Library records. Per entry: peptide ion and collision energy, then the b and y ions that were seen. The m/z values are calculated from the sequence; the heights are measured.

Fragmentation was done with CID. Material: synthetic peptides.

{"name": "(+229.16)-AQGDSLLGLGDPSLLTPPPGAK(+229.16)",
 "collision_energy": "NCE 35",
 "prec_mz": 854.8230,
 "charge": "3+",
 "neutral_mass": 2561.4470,
 "data": [[795.493, 1000, "y6"], [796.466, 380, "y14^2"], [1084.620, 260, "b9"], [398.250, 240, "y6^2"], [896.540, 240, "y7"], [698.440, 200, "y5"], [1256.668, 200, "b11"], [914.514, 160, "b7"], [376.276, 150, "y1"], [801.430, 130, "b6"], [824.977, 120, "y15^2"], [601.314, 110, "b4"], [739.924, 100, "y13^2"], [1009.624, 100, "y8"], [1767.969, 90, "b16"], [448.774, 80, "y7^2"], [653.900, 70, "y11^2"], [971.536, 70, "b8"], [1039.091, 60, "y19^2"], [1553.837, 60, "b14"], [1067.601, 50, "y20^2"], [1141.641, 50, "b10"], [301.207, 40, "b1"], [349.724, 40, "y5^2"], [504.334, 40, "y3"], [505.316, 40, "y8^2"], [711.414, 40, "y12^2"], [881.519, 40, "y16^2"], [938.061, 40, "y17^2"], [981.577, 40, "y18^2"], [429.266, 30, "b2"], [447.313, 30, "y2"], [561.858, 30, "y9^2"], [688.346, 30, "b5"], [1209.740, 30, "y10"], [486.287, 20, "b3"], [1122.708, 20, "y9"], [1131.631, 20, "y21^2"], [1440.753, 20, "b13"], [1478.842, 20, "y13"], [1666.921, 20, "b15"], [605.374, 10, "y10^2"], [1306.793, 10, "y11"], [1353.721, 10, "b12"]]}

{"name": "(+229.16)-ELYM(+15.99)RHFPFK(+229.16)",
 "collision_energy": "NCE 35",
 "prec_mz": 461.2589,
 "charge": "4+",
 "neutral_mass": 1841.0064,
 "data": [[611.816, 1000, "b7^2"], [310.702, 797, "y3^2"], [538.281, 635, "b6^2"], [376.276, 311, "y1"], [523.344, 243, "y2"], [620.397, 243, "y3"], [408.213, 176, "b7^3"], [384.236, 135, "y4^2"], [440.564, 108, "b8^3"], [489.587, 108, "b9^3"], [495.274, 95, "y9^3"], [359.213, 81, "b1"], [604.334, 41, "y7^2"], [469.752, 27, "b5^2"], [472.297, 27, "b2"], [530.816, 27, "y6^2"]]}

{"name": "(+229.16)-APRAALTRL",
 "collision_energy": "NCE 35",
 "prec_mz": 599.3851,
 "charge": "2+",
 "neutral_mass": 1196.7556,
 "data": [[533.838, 1000, "b8^2"], [301.207, 146, "b1"], [449.285, 112, "y8^2"], [644.409, 101, "y6"], [910.567, 90, "b7"], [554.361, 79, "b3"], [573.372, 56, "y5"], [455.787, 45, "b7^2"], [897.563, 45, "y8"], [809.519, 34, "b6"], [389.251, 22, "y3"], [625.398, 22, "b4"], [288.203, 11, "y2"], [405.263, 11, "b6^2"], [502.335, 11, "y4"], [696.435, 11, "b5"]]}

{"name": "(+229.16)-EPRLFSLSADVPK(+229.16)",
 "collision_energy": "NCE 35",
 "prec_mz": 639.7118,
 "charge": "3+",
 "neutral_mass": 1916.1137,
 "data": [[673.369, 1000, "b10^2"], [473.328, 380, "y2"], [779.961, 280, "y12^2"], [722.904, 240, "b11^2"], [572.397, 200, "y3"], [376.276, 100, "y1"], [359.213, 80, "b1"], [580.337, 60, "b8^2"], [615.856, 60, "b9^2"], [771.430, 50, "b12^2"], [536.821, 30, "b7^2"], [687.424, 30, "y4"], [845.493, 30, "y6"], [237.168, 20, "y2^2"], [306.687, 20, "b3^2"], [480.279, 20, "b6^2"], [758.461, 20, "y5"], [872.519, 20, "b5"], [1345.731, 20, "b10"], [1444.800, 20, "b11"], [523.308, 10, "y8^2"]]}

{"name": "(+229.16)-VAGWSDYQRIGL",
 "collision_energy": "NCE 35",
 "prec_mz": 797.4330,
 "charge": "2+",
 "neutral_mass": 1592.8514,
 "data": [[749.430, 1000, "y6"], [845.435, 980, "b6"], [646.833, 420, "b9^2"], [1265.627, 320, "y11"], [731.886, 200, "b11^2"], [329.239, 160, "b1"], [1194.590, 160, "y10"], [643.377, 140, "b4"], [703.375, 140, "b10^2"], [951.489, 130, "y8"], [400.276, 110, "b2"], [1008.499, 100, "b7"], [1137.569, 100, "y9"], [457.297, 90, "b3"], [730.409, 90, "b5"], [633.317, 70, "y11^2"], [1136.557, 70, "b8"], [458.309, 60, "y4"], [864.457, 50, "y7"], [569.288, 30, "y9^2"], [586.367, 30, "y5"], [302.207, 10, "y3"], [597.799, 10, "y10^2"]]}

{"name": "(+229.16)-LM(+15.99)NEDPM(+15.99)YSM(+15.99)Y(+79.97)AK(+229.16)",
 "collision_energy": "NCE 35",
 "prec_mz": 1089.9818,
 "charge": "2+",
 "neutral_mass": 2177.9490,
 "data": [[848.402, 1000, "b5"], [1331.561, 640, "y8"], [733.375, 70, "b4"], [376.276, 50, "y1"], [924.410, 50, "y5"], [945.455, 40, "b6"], [1234.509, 40, "y7"], [1255.554, 40, "b8"], [1446.588, 40, "y9"], [343.254, 20, "b1"], [447.313, 20, "y2"], [490.290, 20, "b2"], [604.333, 20, "b3"], [690.343, 20, "y3"], [837.378, 20, "y4"], [1803.688, 20, "b12"], [1342.586, 10, "b9"]]}

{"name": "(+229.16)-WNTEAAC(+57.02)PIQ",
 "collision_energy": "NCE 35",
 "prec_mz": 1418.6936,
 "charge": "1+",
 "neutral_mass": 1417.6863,
 "data": [[1062.488, 1000, "b7"], [1272.624, 770, "b9"], [902.457, 680, "b6"], [831.420, 510, "b5"], [760.383, 370, "b4"], [631.340, 90, "b3"], [530.292, 70, "b2"], [1159.540, 70, "b8"], [416.250, 20, "b1"], [517.244, 20, "y4"]]}

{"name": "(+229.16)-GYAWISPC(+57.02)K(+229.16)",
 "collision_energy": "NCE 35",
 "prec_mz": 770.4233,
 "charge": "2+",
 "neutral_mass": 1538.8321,
 "data": [[720.391, 1000, "y4"], [633.359, 760, "y3"], [707.371, 660, "b4"], [820.456, 590, "b5"], [907.488, 480, "b6"], [521.292, 430, "b3"], [833.475, 410, "y5"], [1019.555, 310, "y6"], [450.255, 280, "b2"], [1090.592, 190, "y7"], [376.276, 170, "y1"], [287.192, 80, "b1"], [536.306, 80, "y2"], [1164.571, 40, "b8"], [1253.655, 40, "y8"]]}

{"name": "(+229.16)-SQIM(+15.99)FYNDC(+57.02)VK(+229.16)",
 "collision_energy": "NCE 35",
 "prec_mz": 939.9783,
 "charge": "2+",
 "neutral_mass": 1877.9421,
 "data": [[635.375, 1000, "y3"], [1244.582, 500, "b8"], [376.276, 333, "y1"], [558.345, 333, "b3"], [864.445, 333, "y5"], [1174.576, 333, "y7"], [445.261, 167, "b2"], [1027.508, 167, "y6"]]}

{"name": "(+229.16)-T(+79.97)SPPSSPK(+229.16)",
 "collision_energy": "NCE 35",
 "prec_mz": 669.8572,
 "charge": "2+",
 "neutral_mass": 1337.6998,
 "data": [[841.498, 1000, "y6"], [928.530, 710, "y7"], [473.328, 400, "y2"], [411.184, 300, "b1"], [647.393, 290, "y4"], [498.216, 220, "b2"], [744.445, 170, "y5"], [376.276, 160, "y1"], [421.253, 110, "y6^2"], [595.269, 100, "b3"], [560.361, 70, "y3"], [779.354, 30, "b5"], [866.386, 30, "b6"], [324.200, 20, "y4^2"], [464.769, 20, "y7^2"], [963.439, 20, "b7"], [372.726, 10, "y5^2"]]}

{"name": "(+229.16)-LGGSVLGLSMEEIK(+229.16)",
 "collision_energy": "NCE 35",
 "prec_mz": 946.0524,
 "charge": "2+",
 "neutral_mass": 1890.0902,
 "data": [[1135.623, 1000, "y8"], [756.482, 690, "b6"], [813.503, 590, "b7"], [1248.707, 590, "y9"], [643.398, 580, "b5"], [965.518, 570, "y6"], [926.587, 530, "b8"], [544.329, 440, "b4"], [1402.745, 400, "b12"], [376.276, 390, "y1"], [489.360, 380, "y2"], [618.402, 350, "y3"], [1273.702, 350, "b11"], [1548.850, 350, "y13"], [1515.829, 320, "b13"], [878.485, 300, "y5"], [747.445, 210, "y4"], [1013.619, 210, "b9"], [457.297, 160, "b3"], [1347.776, 160, "y10"], [343.254, 140, "b1"], [1078.602, 140, "y7"], [400.276, 90, "b2"], [1144.660, 70, "b10"], [1434.807, 70, "y11"], [1491.829, 50, "y12"], [539.804, 10, "y7^2"]]}

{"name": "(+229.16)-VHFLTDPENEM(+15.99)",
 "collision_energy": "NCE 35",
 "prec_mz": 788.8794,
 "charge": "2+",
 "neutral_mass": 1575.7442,
 "data": [[942.525, 1000, "b6"], [706.356, 760, "b10^2"], [635.234, 620, "y5"], [726.450, 220, "b4"], [827.498, 120, "b5"], [1168.620, 100, "b8"], [641.835, 90, "b9^2"], [613.366, 80, "b3"], [750.261, 80, "y6"], [466.298, 60, "b2"], [1282.663, 60, "b9"], [471.766, 50, "b6^2"], [409.139, 40, "y3"], [329.239, 30, "b1"], [414.252, 30, "b5^2"], [584.814, 30, "b8^2"], [624.764, 30, "y10^2"], [851.309, 30, "y7"], [964.393, 30, "y8"], [1111.461, 20, "y9"], [1248.520, 20, "y10"], [1411.706, 20, "b10"], [520.292, 10, "b7^2"]]}

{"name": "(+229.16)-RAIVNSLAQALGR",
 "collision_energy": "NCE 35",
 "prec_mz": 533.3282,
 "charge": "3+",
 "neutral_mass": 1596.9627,
 "data": [[615.357, 1000, "y6"], [627.380, 690, "b10^2"], [435.772, 640, "b6^2"], [591.861, 590, "b9^2"], [492.314, 560, "b7^2"], [416.262, 350, "y4"], [544.320, 330, "y5"], [392.256, 260, "b5^2"], [712.433, 250, "b12^2"], [728.441, 180, "y7"], [345.224, 130, "y3"], [683.922, 130, "b11^2"], [815.473, 110, "y8"], [514.796, 100, "y10^2"], [870.536, 100, "b6"], [669.461, 70, "b4"], [232.140, 60, "y2"], [285.700, 60, "b3^2"], [929.516, 60, "y9"], [983.620, 60, "b7"], [175.119, 50, "y1"], [335.234, 50, "b4^2"], [783.504, 50, "b5"], [193.639, 40, "b1^2"], [229.158, 40, "b2^2"], [1054.657, 40, "b8"], [570.393, 30, "b3"], [272.664, 20, "y5^2"], [364.724, 20, "y7^2"], [386.271, 20, "b1"], [465.262, 20, "y9^2"], [571.338, 20, "y11^2"], [1028.585, 20, "y10"], [1141.669, 20, "y11"], [173.116, 10, "y3^2"], [308.182, 10, "y6^2"], [457.308, 10, "b2"]]}